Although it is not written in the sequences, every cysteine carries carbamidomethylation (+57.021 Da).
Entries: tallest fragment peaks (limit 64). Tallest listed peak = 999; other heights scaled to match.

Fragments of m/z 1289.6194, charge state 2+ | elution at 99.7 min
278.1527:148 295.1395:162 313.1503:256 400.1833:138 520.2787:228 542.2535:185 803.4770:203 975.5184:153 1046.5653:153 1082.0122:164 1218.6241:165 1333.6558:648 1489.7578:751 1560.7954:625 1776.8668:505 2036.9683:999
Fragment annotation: 278.15 is y2, 520.28 is y4, 803.48 is y7, 975.52 is y9, 1046.57 is y10, 1218.62 is y12, 1333.66 is y13, 1489.76 is y15, 1560.80 is y16, 1776.87 is y18, 2036.97 is y20, 542.25 is b6, 295.14 is internal PTN-H2O, 313.15 is internal PTN, 400.18 is internal SPTN
Proposed peptide: AASPTNPYSEAGVDTAAGDLAVELMK, probability 90%
Modified residues: none; Monoisotopic mass: 2577.2268 Da; Bonds covered: 11 of 25; From protein: Phosphoribosylformylglycinamidine cyclo-ligase (purM, A0AAJ6APH3); Protein positions: 2-27

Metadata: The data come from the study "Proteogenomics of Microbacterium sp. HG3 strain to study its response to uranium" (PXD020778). The specimen is from Microbacterium sp. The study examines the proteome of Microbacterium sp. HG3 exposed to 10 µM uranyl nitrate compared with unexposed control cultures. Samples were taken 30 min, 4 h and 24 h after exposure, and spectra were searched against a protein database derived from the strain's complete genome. Sample conditions: strain: HG3. Proteins were proteolysed with trypsin. The experiment used Q Exactive HF as its mass spectrometer.